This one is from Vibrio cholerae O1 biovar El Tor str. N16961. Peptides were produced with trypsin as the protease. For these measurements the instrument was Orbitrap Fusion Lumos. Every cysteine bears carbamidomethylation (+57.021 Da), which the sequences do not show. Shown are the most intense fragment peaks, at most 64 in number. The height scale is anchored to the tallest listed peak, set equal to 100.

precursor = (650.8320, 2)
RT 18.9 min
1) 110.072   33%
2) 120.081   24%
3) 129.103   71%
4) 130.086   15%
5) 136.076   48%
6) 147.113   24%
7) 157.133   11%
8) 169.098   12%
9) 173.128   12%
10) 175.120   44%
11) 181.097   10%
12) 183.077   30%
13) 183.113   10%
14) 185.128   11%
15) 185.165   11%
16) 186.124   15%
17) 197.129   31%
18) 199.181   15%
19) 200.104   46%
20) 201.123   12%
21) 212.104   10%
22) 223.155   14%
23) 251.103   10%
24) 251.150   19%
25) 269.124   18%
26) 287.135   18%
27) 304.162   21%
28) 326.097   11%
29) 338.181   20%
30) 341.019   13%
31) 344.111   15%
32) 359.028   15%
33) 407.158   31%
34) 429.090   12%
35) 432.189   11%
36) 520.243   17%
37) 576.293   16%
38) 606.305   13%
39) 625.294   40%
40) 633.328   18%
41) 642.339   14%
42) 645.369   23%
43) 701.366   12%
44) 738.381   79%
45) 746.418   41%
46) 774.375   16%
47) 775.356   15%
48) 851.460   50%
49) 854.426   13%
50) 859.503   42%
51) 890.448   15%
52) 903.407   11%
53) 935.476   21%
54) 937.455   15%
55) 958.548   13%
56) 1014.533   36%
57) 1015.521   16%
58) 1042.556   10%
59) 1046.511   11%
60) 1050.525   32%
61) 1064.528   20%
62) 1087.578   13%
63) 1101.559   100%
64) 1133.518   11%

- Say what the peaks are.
  175.120 = y(1) +R, 338.181 = y(2) +Y, 625.294 = y(5) +SAE, 738.381 = y(6) +I, 851.460 = y(7) +I, 1014.533 = y(8) +Y, 1101.559 = y(9) +S, 200.104 = b(2) +AQ, 287.135 = b(3) +S, 606.305 = y(10)-H2O++, 183.077 = b(2)-NH3, 269.124 = b(3)-H2O, 432.189 = b(4)-H2O, 136.076 = imm Y

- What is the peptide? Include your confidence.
  1) AQSYIISAEYR [secure]

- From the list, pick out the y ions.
  y1, y2, y5, y6, y7, y8 and y9.

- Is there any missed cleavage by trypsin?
  Zero missed sites.

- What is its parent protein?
  Tetratricopeptide repeat protein (VC_A0050, Q9KNB5), residues 51 to 61.